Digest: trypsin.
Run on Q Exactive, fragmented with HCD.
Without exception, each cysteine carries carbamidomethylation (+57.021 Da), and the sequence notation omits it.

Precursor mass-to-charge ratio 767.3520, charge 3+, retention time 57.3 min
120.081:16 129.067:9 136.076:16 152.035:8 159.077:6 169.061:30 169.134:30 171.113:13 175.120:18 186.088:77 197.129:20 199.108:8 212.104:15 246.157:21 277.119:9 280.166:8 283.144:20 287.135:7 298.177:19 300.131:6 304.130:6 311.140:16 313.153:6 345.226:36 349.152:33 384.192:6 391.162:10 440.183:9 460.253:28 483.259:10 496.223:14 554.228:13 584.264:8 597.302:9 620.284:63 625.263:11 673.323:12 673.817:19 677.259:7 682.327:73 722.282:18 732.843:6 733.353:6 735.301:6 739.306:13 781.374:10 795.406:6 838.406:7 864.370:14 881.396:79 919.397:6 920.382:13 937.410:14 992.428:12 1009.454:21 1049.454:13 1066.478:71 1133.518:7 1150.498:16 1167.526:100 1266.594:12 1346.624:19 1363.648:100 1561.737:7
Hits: {"GQYFENPTPVTGQNFCDVAR": "99%"}
Molecular formula: C100H146N28O33S
Precursor error: +0.6 ppm
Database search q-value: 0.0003
Observed mass: 2299.034 Da
Residues whose order the peaks leave open: G1-Q2, P7-T8, N14-F15
Fragment assignments: 1167.526 [y10], 1363.648 [y12], 881.396 [y7], 186.088 [b2], 682.327 [y12++], 1066.478 [y9], 620.284 [y5], 345.226 [y3], 349.152 [b3], 169.134 [internal-PV-CO], 169.061 [b2-NH3], 460.253 [y4], 1009.454 [y8], 246.157 [y2], 197.129 [internal-PV], 283.144 [internal-YF-CO], 298.177 [internal-TPV], 1346.624 [y12-NH3], 673.817 [y12-NH3++], 722.282 [b6-NH3], 175.120 [y1], 136.076 [Imm-Y], 120.081 [Imm-F], 1150.498 [y10-NH3], 311.140 [internal-YF], 212.104 [internal-NP], 496.223 [b4], 937.410 [b8], 864.370 [y7-NH3], 1049.454 [y9-NH3], 739.306 [b6], 920.382 [b8-NH3], 554.228 [internal-YFEN], 171.113 [internal-VA], 673.323 [y12-H2O++], 992.428 [y8-NH3], 1266.594 [y11], 625.263 [b5], 781.374 [y14++], 391.162 [internal-FEN], 483.259 [internal-PVTGQ], 277.119 [internal-FE], 440.183 [internal-YFE], 597.302 [internal-PVTGQN], 199.108 [internal-PT], 584.264 [y10++], 280.166 [internal-TPV-H2O], 287.135 [internal-TGQ], 838.406 [y15++], 1561.737 [y14], 159.077 [internal-TG], 313.153 [internal-NPT], 919.397 [b8-H2O], 300.131 [internal-GQN]